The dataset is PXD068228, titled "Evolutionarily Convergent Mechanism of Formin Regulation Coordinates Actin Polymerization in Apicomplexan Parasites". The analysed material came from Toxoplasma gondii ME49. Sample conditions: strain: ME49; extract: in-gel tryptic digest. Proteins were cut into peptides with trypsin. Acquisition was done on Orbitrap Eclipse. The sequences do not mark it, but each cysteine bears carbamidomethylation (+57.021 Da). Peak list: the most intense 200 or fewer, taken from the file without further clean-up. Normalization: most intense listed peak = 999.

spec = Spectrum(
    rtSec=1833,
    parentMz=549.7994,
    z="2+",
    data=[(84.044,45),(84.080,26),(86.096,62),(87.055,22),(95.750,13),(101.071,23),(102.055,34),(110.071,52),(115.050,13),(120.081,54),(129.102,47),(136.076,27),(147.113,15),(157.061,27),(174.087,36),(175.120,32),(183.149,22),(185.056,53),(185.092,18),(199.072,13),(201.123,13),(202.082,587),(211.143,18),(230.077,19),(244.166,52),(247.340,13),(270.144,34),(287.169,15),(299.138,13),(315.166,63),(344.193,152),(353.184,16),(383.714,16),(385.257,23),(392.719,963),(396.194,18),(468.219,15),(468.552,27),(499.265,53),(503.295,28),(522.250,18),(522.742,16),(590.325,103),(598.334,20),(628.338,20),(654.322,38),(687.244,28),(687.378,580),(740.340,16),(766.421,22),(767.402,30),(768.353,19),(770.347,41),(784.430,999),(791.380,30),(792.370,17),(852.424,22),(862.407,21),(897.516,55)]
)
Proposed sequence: SNLPPSSIAGR, 0.99
Modified residues: none | Precursor mass error: +1.2 ppm | Explained intensity: 80% | Bonds covered: 6 of 10 | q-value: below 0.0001 | Observed mass: 1097.584 Da
Assigned peaks: y1+ (175.120) | y5+ (503.295) | y6+ (590.325) | y7+ (687.378) | y7++ (344.193) | y8+ (784.430) | y8++ (392.719) | y9+ (897.516) | b2+ (202.082) | b3+ (315.166) | y8-H2O+ (766.421) | y8-NH3+ (767.402) | y8-H2O++ (383.714) | b2-NH3+ (185.056) | a2+ (174.087) | a3+ (287.169) | internal-LP-CO (183.149) | internal-PS (185.092) | internal-SI (201.123) | internal-LP (211.143) | Imm-L/I (86.096) | Imm-N (87.055)